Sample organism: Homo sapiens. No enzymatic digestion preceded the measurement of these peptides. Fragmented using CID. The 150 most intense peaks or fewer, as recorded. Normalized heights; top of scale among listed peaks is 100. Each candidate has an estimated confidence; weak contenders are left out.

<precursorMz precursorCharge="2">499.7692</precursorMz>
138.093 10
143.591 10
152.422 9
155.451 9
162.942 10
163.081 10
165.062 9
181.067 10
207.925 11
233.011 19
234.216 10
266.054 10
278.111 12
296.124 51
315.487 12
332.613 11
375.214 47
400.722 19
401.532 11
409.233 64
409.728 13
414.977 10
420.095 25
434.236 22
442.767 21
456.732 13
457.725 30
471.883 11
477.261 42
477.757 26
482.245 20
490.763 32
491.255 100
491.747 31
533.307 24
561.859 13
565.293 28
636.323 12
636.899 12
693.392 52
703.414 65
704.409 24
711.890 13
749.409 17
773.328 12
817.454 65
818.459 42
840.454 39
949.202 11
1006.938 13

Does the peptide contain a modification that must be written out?
No, none.

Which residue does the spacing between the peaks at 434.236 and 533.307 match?
Subtraction gives 99.071, which matches the residue mass of valine (V) (99.068).

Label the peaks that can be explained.
278.111 = y(2)-H2O, 296.124 = y(2), 400.722 = b(8)-NH3²⁺, 409.233 = b(8)²⁺, 434.236 = b(4), 490.763 = precursor-H2O²⁺, 491.255 = precursor-NH3²⁺, 533.307 = b(5), 565.293 = y(5), 693.392 = y(6), 703.414 = b(7), 817.454 = b(8), 818.459 = b(8) M+1, 840.454 = y(7)

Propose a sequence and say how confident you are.
TGFKVGINY, firm

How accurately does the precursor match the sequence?
By calculation the m/z is 499.7689, which means an error of +0.6 ppm.